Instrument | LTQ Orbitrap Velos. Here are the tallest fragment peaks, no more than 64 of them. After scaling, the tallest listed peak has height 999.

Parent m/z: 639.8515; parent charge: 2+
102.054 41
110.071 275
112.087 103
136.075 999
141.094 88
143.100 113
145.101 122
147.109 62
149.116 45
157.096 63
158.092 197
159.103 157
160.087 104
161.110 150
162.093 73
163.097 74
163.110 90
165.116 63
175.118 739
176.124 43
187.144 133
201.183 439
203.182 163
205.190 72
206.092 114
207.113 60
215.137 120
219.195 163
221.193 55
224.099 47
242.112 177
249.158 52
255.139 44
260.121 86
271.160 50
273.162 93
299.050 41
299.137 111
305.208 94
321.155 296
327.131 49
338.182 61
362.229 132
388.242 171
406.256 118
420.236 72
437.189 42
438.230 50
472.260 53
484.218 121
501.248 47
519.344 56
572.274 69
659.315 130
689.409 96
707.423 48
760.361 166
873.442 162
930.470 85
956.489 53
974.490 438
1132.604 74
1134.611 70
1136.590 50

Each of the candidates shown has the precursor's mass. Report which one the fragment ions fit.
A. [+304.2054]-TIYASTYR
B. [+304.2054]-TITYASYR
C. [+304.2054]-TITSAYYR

Choice C ([+304.2054]-TITSAYYR).

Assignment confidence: high
Interpreted peaks: {"imm R-NH3": 112.087, "imm Y": 136.075, "y1-NH3+": 158.092, "y1+": 175.118, "y1+ iso1": 176.124, "internal TSA-H2O": 242.112, "internal TSA": 260.121, "whole tag": 305.208, "y2-NH3+": 321.155, "y2+": 338.182, "b1+": 406.256, "y3-NH3+": 484.218, "y3+": 501.248, "b2+": 519.344, "y4+": 572.274, "y5+": 659.315, "b4-H2O+": 689.409, "b4+": 707.423, "y6+": 760.361, "y7+": 873.442}